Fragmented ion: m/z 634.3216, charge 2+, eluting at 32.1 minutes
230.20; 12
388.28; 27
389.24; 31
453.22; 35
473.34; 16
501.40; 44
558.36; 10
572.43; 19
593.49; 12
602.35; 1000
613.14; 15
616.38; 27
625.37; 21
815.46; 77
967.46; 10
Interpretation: [TMT6plex]-ASALQDMM[Oxidation]R
Match probability: 45%
Alternatives: [TMT6plex]-ASALQDM[Oxidation]MR (45%)
These differ only in where the modification sits.
From protein: Exportin-T (XPOT, O43592)
Protein positions: 475-483
Species: Homo sapiens
Observed mass: 1266.629 Da
What each peak is for the first candidate:
230.20; 12 (unassigned)
388.28; 27 (b2)
389.24; 31 (unassigned)
453.22; 35 (y3)
473.34; 16 (unassigned)
501.40; 44 (unassigned)
558.36; 10 (unassigned)
572.43; 19 (b4)
593.49; 12 (unassigned)
602.35; 1000 (unassigned)
613.14; 15 (unassigned)
616.38; 27 (unassigned)
625.37; 21 (p-H2O^2)
815.46; 77 (b6)
967.46; 10 (y8)

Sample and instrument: The sample originates from Homo sapiens. The sample: run type: fraction series; strain: Jurkat; material: cells; health: T-cell acute lymphoblastic leukemia cell line; time: 4 hours; tmt channels: vehicle (DMSO) x3, ALV1 1 µM, ALV2 1 µM; fraction: 7. Enzyme used for proteolysis: trypsin. Fragmentation was carried out by CID, with Orbitrap Fusion Lumos as the instrument. Fragment m/z values are accurate only to about 0.5.